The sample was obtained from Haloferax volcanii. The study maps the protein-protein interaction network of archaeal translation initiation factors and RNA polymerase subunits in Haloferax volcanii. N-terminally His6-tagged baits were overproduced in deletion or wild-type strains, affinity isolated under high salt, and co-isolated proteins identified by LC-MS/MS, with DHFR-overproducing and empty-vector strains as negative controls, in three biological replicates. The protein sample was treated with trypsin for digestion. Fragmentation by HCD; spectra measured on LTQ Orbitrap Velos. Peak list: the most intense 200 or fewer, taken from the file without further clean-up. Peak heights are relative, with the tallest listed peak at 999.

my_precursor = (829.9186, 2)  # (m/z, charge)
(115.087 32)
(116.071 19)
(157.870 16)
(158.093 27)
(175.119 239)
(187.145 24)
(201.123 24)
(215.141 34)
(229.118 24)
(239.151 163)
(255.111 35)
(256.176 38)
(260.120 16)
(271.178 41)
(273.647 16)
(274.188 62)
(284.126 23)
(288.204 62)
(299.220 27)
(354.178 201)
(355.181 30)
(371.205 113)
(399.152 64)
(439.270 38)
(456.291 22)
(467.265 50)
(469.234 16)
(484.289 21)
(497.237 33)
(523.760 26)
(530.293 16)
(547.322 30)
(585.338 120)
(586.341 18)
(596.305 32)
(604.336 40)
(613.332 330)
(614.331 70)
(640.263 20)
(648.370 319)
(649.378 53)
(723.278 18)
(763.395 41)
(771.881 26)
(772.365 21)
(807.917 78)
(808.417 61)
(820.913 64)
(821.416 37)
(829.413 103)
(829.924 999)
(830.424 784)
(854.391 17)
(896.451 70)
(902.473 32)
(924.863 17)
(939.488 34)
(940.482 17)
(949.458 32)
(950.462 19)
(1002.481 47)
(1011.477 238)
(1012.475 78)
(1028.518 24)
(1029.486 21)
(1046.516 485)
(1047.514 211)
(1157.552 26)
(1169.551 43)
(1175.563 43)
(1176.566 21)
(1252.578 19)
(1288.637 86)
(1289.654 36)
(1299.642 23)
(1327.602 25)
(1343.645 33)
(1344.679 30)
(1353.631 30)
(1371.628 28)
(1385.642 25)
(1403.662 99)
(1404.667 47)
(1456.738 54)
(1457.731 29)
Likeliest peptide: VRDLEPGEDTGTTIR
Match probability: 99%
Modified residues: none | Molecular formula: C68H115N21O27 | Calculated mass: 1657.8271 Da | Share of listed intensity explained: 86% | Backbone bonds with an ion: 11 of 14 | Organism: Haloferax volcanii | Precursor neutral mass: 1657.823 Da
Fragment annotation: 175.12: y1 +R; 288.20: y2 +I; 547.32: y5 +GTT; 648.37: y6 +T; 763.40: y7 +D; 949.46: y9 +GE; 1046.52: y10 +P; 523.76: y10 2+; 1175.56: y11 +E; 1288.64: y12 +L; 1403.66: y13 +D; 256.18: b2 +VR; 371.21: b3 +D; 484.29: b4 +L; 613.33: b5 +E; 896.45: b8 +PGE; 1011.48: b9 +D; 1169.55: b11 +TG; 1371.63: b13 +TT; 158.09: y1-NH3; 271.18: y2-NH3; 530.29: y5-NH3; 1029.49: y10-NH3; 1157.55: y11-H2O; 1385.64: y13-H2O; 771.88: y14-NH3 2+; 239.15: b2-NH3; 354.18: b3-NH3; 467.27: b4-NH3; 596.31: b5-NH3; 497.24: b9-H2O 2+; 1252.58: b12-H2O; 1353.63: b13-H2O; 456.29: a4; 585.34: a5; 1343.65: a13; 820.91: precursor-H2O 2+; 829.92: precursor 2+; 187.15: internal-TI-CO; 201.12: internal-DL-CO; 215.14: internal-TI; 229.12: internal-DL; 260.12: internal-TGT; 284.13: internal-EPG; 399.15: internal-PGED; 355.18: b3-NH3 isotope; 586.34: a5 isotope; 614.33: b5 isotope; 649.38: y6 isotope; 821.42: precursor-H2O 2+ isotope; 830.42: precursor 2+ isotope; 950.46: y9 isotope; 1012.48: b9 isotope; 1047.51: y10 isotope; 1176.57: y11 isotope; 1289.65: y12 isotope; 1404.67: y13 isotope